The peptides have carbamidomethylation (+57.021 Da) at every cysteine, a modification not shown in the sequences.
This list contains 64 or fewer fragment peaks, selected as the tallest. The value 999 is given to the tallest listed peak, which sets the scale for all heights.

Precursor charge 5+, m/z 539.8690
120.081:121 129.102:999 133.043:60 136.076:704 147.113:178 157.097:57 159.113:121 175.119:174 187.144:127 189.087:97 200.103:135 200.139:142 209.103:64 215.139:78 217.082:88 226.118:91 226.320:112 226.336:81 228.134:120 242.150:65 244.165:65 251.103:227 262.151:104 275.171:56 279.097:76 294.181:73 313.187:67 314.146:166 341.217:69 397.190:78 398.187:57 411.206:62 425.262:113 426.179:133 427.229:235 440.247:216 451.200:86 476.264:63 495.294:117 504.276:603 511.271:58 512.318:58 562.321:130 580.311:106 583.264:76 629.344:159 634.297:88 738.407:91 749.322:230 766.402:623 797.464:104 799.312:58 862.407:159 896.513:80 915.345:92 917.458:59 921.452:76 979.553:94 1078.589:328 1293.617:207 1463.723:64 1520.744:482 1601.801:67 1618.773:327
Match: AKPQYKPPDDKMVHETSYSAQFK
Est. probability: 60%
Precursor neutral mass: 2694.309 Da
Marked peaks:
  147.113 y1 +K
  294.181 y2 +F
  580.311 y5 +SAQ
  200.139 b2 +AK
  129.102 y1-H2O
  504.276 b9-H2O(2+)
  1618.773 b14-NH3
  120.081 imm(F)
  136.076 imm(Y)

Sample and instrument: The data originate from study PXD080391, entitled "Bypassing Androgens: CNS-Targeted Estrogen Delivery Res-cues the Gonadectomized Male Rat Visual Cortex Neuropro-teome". The origin of the sample is Rattus norvegicus. The sample: strain: Brown Norway; material: visual cortex; treatment: orchiectomy. The protease used was trypsin. Source instrument: Orbitrap Exploris 480.